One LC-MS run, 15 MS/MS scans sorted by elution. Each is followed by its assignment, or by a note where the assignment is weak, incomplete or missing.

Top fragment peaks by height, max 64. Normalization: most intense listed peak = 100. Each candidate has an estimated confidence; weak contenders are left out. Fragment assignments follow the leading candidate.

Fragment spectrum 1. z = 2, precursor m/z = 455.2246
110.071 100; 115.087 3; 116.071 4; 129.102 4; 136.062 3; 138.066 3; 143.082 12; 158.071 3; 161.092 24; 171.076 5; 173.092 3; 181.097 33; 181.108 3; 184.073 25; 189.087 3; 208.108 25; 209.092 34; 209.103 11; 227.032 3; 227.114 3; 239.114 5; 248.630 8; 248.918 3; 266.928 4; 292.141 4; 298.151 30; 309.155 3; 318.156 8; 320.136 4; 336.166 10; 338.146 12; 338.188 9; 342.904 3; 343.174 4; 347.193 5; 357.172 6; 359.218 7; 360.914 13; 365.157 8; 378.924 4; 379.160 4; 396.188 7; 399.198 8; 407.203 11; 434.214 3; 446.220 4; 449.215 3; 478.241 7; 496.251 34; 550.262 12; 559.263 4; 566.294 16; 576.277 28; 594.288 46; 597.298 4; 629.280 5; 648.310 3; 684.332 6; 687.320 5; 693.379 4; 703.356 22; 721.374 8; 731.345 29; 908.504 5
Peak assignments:
- y2+, 161.092
- y3+, 298.151
- y4+, 399.198
- y5+, 496.251
- y5++, 248.630
- y6+, 597.298
- y7+, 684.332
- y2-H2O+, 143.082
- y5-H2O+, 478.241
- b2-H2O+, 208.108
- b2-NH3+, 209.092
- b4-H2O+, 396.188
- b6-H2O+, 594.288
- b7-H2O+, 731.345
- p-H2O++, 446.220
- internal ST-H2O, 171.076
- internal HA-CO, 181.108
- internal ST, 189.087
- internal HA, 209.103
- internal TH, 239.114
- internal PTH-H2O, 318.156
- internal PTH, 336.166
- internal PTHA, 407.203
- imm H, 110.071
Best candidate: QPSTPTHAA
How sure: 99%
Molecular formula: C38H60N12O14; Precursor mass error: -0.6 ppm; From protein: Dual specificity mitogen-activated protein kinase kinase 1 (MAP2K1, Q02750); Residues whose order the peaks leave open: Q1-P2

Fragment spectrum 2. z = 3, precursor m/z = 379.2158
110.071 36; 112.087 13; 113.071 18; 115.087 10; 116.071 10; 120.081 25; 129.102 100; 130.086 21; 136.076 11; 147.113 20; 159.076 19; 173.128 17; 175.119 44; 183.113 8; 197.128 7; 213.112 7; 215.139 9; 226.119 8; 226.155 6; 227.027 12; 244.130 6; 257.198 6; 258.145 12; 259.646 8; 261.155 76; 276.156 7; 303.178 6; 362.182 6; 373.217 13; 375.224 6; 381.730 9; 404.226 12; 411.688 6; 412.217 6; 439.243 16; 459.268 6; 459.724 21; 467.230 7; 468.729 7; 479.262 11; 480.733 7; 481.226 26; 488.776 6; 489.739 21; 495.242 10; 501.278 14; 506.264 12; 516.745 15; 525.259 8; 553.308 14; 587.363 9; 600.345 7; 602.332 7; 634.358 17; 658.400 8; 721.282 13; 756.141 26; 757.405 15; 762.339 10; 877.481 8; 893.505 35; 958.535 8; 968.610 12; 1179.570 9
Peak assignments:
- y1+, 175.119
- y2+, 303.178
- y3+, 404.226
- y4+, 501.278
- y5+, 600.345
- y7+, 893.505
- b3-H2O+, 362.182
- b4-H2O++, 259.646
- a2+, 215.139
- p-H2O+++, 373.217
- imm H, 110.071
- imm R-NH3, 112.087
Best candidate: EIHRVPTQR
How sure: 98%
Molecular formula: C48H82N18O14; Precursor mass error: -0.2 ppm; From protein: Protein FAM162B (FAM162B, Q5T6X4); Residues whose order the peaks leave open: E1-I2, H3-R4
Likely interfering peptide: GTVDKKMVEK (3+), giving y1+ 147.113, b2+ 159.076, b3+ 258.145, y2+ 276.156, y3+ 375.224, y4+ 506.264, y5+ 634.358, y7+ 877.481

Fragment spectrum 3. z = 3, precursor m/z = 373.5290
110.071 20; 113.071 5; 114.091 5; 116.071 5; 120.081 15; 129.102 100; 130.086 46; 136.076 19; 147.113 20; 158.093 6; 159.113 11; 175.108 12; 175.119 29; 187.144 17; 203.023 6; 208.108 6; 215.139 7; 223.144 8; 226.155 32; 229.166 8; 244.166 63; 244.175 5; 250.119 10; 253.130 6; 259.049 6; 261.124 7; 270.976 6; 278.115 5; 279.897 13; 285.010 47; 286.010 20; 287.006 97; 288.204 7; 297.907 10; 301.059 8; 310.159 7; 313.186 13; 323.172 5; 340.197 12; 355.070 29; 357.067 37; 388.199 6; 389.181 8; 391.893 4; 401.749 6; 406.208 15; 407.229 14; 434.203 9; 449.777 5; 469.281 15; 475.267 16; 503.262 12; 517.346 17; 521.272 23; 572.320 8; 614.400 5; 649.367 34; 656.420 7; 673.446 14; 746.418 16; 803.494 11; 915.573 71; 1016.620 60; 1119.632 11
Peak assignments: none
Best candidate: no peptide assigned

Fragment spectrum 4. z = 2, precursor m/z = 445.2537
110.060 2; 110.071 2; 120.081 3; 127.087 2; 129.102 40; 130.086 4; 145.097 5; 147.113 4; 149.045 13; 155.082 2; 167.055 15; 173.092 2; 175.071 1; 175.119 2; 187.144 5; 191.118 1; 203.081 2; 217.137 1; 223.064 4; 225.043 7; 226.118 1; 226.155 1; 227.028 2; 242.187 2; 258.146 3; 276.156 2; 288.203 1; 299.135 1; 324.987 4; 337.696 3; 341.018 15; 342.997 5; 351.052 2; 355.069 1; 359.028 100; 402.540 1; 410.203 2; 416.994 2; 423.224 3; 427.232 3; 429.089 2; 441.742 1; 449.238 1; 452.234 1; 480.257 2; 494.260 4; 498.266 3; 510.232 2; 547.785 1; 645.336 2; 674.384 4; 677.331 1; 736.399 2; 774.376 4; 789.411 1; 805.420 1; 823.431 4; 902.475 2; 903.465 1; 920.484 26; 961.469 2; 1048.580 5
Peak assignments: none
Best candidate: not identified

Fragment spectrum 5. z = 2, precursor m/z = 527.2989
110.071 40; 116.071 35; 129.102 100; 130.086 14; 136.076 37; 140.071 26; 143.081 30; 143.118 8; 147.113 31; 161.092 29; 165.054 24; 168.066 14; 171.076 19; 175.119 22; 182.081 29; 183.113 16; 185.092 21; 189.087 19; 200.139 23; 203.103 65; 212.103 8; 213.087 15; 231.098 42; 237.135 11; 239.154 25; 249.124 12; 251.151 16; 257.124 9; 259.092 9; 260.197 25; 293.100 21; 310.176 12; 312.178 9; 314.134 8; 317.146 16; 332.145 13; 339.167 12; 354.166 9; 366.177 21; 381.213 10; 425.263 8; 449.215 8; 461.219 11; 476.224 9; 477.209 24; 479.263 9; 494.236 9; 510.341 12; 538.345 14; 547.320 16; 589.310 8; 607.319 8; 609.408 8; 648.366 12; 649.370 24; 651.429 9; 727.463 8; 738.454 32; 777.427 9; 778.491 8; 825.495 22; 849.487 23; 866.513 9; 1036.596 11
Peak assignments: none
Best candidate: no confident match

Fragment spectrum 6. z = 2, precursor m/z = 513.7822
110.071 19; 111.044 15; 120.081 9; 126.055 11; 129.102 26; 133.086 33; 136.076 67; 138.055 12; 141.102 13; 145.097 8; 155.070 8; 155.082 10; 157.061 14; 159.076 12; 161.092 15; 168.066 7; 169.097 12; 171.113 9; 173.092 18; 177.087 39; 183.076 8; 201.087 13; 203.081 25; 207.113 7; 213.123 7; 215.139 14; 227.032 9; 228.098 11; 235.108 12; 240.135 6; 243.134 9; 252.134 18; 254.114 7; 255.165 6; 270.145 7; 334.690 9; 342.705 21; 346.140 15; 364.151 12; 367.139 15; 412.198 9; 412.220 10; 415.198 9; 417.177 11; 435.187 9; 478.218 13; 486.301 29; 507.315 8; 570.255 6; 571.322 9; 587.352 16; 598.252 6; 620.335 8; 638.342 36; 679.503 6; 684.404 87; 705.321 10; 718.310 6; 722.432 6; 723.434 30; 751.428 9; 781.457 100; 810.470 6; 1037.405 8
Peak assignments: none
Best candidate: no confident match

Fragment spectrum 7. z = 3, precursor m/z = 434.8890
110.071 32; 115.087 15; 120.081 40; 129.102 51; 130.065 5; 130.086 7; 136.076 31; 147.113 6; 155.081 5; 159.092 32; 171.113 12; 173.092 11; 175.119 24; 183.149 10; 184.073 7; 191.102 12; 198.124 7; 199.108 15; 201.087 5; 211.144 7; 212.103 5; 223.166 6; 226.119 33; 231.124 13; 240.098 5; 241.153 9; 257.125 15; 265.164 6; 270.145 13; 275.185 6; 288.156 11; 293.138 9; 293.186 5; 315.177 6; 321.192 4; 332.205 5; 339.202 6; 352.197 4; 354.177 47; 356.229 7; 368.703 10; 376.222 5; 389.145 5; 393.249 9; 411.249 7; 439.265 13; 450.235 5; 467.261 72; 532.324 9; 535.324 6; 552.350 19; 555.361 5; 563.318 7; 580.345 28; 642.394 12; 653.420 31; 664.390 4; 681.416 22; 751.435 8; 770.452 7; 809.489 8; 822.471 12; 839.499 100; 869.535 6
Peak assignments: none
Best candidate: not identified

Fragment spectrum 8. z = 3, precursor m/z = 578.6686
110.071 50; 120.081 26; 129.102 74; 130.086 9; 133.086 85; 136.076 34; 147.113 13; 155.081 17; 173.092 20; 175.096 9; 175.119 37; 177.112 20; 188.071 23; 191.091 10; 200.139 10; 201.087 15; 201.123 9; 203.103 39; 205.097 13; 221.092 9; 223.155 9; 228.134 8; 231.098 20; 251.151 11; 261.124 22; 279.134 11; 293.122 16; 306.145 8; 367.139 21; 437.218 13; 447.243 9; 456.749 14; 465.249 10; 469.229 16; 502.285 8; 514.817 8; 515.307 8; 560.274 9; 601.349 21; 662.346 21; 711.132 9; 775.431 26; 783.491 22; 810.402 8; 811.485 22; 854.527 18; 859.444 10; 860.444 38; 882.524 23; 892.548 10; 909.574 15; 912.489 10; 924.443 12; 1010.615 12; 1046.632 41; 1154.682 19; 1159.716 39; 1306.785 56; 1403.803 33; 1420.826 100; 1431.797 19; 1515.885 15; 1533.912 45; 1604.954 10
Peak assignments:
- y1+, 175.119
- y7+, 909.574
- y8+, 1046.632
- y9+, 1159.716
- y10+, 1306.785
- y11+, 1420.826
- y12+, 1533.912
- y13+, 1604.954
- b2+, 201.087
- y7-NH3+, 892.548
- y8-H2O++, 514.817
- y8-NH3++, 515.307
- y11-NH3+, 1403.803
- a2+, 173.092
- imm H, 110.071
- imm F, 120.081
Best candidate: EALNFLHSKRIIHR
How sure: 99%
Molecular formula: C78H128N26O19; Precursor mass error: -0.5 ppm; From protein: Serine/threonine-protein kinase 10 (STK10, O94804); Residues whose order the peaks leave open: S8-H13

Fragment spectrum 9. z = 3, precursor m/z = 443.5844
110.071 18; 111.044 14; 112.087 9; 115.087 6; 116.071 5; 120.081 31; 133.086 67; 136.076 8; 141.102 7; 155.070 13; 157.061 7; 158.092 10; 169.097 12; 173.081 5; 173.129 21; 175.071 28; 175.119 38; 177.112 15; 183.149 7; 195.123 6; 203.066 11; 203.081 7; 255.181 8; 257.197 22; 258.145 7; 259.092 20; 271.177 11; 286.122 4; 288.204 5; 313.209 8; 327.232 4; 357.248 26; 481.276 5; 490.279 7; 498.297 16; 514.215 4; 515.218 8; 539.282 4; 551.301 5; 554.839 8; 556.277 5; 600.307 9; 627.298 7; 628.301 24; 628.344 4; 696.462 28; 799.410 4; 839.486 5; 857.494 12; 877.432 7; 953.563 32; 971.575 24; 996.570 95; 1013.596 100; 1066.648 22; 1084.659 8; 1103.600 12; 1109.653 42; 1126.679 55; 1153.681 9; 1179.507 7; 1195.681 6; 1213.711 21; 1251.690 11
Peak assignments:
- y1+, 175.119
- y2+, 288.204
- y5++, 357.248
- y8+, 1013.596
- y9+, 1126.679
- y10+, 1213.711
- b2+, 203.066
- y1-NH3+, 158.092
- y2-NH3+, 271.177
- y5-NH3+, 696.462
- y8-NH3+, 996.570
- y8-H2O++, 498.297
- y9-NH3+, 1109.653
- y9-H2O++, 554.839
- a2+, 175.071
- internal SLG, 258.145
- internal RR, 313.209
- imm R-NH3, 112.087
Best candidate: DSLGQDLRRLR
How sure: 95%
Molecular formula: C54H97N21O18; Precursor mass error: -0.5 ppm; From protein: Death-associated protein kinase 3 (DAPK3, O43293); Residues whose order the peaks leave open: G4-D6, L7-R9

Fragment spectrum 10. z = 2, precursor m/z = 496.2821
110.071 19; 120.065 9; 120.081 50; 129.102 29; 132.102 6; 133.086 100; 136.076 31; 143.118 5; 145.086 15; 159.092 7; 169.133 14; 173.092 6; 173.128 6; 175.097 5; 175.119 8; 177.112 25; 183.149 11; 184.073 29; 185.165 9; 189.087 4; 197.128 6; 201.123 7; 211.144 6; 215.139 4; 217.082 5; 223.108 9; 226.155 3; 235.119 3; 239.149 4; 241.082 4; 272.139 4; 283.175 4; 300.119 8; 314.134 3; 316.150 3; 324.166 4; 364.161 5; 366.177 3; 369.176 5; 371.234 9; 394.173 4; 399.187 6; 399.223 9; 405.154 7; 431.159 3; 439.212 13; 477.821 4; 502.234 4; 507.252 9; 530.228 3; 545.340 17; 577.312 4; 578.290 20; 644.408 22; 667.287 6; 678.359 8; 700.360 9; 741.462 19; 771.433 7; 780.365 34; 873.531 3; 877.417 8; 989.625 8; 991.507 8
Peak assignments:
- y1+, 132.102
- y5+, 545.340
- y6+, 644.408
- y7+, 741.462
- y7++, 371.234
- a2+, 223.108
- imm Y, 136.076
Best candidate: YSPVSRIGL
How sure: 80%

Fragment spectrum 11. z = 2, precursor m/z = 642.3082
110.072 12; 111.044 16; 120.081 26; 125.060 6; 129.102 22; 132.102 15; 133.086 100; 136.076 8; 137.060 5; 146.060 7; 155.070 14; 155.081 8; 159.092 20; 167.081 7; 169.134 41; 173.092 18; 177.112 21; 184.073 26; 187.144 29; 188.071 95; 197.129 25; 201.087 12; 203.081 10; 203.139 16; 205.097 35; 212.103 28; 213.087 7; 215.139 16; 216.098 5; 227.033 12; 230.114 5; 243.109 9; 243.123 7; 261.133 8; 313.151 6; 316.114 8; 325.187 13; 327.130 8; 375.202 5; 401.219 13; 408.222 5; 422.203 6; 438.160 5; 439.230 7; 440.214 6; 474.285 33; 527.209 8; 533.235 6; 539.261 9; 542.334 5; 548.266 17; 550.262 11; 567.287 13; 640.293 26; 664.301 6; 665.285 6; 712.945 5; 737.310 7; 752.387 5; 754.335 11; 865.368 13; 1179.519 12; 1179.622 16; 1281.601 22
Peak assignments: none
Best candidate: unknown

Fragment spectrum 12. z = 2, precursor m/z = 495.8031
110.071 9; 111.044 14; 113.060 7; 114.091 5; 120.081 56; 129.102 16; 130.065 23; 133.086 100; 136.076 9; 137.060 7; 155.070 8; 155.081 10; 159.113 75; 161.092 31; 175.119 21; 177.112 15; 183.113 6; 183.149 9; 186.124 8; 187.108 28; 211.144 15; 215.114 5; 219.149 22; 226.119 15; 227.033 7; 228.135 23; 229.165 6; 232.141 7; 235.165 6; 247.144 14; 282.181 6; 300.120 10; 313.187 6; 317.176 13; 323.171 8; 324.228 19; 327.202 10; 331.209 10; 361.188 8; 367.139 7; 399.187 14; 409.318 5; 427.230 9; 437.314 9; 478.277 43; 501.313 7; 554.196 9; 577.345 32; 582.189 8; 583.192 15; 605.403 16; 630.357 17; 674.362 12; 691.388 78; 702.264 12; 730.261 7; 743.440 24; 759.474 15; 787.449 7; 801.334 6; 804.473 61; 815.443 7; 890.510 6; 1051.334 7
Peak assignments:
- y2+, 161.092
- b2+, 211.144
- b3+, 324.228
- b4+, 437.314
- b6+, 605.403
- b8+, 759.474
- a2+, 183.149
- a4+, 409.318
Best candidate: LPLLPAPGAAA
How sure: 90%
Molecular formula: C47H79N11O12; Precursor mass error: +0.7 ppm; From protein: Tyrosine-protein kinase RYK (RYK, P34925); Residues whose order the peaks leave open: L1-P2, P5-A6, P7-G8
Likely interfering peptide: SVINVFVGR (2+), giving y1+ 175.119, b2+ 187.108, y2+ 232.141, y3+ 331.209, y4+ 478.277, y5+ 577.345, y6+ 691.388, y7+ 804.473

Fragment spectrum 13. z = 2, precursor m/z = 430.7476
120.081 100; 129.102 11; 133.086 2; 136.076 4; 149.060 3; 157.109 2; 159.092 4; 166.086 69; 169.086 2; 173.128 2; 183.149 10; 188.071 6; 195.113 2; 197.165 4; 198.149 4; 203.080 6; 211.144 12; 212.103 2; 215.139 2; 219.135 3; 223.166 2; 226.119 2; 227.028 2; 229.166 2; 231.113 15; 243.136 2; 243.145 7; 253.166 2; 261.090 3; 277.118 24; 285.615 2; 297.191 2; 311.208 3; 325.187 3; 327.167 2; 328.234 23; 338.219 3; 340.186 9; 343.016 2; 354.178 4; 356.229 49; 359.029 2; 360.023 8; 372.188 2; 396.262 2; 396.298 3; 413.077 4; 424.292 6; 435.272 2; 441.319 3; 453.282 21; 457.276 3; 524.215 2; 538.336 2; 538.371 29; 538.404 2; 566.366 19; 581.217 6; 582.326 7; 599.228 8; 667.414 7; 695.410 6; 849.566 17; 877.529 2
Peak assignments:
- y1+, 166.086
- b3+, 243.145
- b4+, 356.229
- b5+, 453.282
- b6+, 566.366
- b7+, 695.410
- y2-H2O+, 277.118
- b3-NH3+, 226.119
- b4-H2O+, 338.219
- b5-H2O+, 435.272
- a4+, 328.234
- a6+, 538.371
- a7+, 667.414
- internal IP-CO, 183.149
- internal IP, 211.144
- internal LE-CO, 215.139
- internal LE, 243.136
- internal GGIP, 325.187
- internal PLE, 340.186
- imm F, 120.081
Best candidate: KGGIPLEF
How sure: 85%
Molecular formula: C41H65N9O11; Precursor mass error: +0.3 ppm; From protein: DnaJ homolog subfamily B member 13 (DNAJB13, P59910); Residues whose order the peaks leave open: K1-G3

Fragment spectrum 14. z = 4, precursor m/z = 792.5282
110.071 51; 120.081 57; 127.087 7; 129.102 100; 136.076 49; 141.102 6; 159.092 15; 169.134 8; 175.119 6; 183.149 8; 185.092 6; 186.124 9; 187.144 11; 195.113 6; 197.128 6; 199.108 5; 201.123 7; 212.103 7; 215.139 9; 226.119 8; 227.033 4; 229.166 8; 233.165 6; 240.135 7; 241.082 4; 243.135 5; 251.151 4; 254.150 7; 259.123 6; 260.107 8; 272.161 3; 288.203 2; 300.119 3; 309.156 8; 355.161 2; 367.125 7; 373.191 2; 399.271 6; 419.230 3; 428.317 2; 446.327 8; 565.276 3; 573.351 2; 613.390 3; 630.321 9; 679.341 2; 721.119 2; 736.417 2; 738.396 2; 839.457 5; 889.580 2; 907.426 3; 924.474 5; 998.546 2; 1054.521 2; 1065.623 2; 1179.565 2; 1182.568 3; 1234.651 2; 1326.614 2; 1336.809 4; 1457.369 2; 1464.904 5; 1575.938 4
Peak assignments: none
Best candidate: no confident match

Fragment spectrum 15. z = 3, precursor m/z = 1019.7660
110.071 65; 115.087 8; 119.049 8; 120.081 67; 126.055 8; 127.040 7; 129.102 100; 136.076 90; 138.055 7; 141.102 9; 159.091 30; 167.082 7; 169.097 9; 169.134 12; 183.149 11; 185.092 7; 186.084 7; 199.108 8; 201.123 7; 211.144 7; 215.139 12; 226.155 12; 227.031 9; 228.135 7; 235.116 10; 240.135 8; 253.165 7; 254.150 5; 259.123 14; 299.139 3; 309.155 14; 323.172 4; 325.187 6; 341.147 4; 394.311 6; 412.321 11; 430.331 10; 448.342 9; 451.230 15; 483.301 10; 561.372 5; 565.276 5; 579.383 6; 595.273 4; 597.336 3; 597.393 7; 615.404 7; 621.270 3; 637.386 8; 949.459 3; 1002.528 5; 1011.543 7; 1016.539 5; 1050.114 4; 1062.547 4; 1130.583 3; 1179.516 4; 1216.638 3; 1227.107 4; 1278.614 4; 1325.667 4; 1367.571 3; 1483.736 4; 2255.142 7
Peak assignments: none
Best candidate: not identified

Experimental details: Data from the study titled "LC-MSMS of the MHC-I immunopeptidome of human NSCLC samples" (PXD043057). Sample species: Homo sapiens. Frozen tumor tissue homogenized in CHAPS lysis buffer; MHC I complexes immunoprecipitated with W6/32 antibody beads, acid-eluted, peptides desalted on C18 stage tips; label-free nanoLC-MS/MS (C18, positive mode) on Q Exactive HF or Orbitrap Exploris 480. Experimental condition: material: lung tumor tissue; clinical group: non-small cell lung carcinoma; extract: MHC class I immunoprecipitation (W6/32), eluted peptides. No digest: the peptides were measured without adding a protease.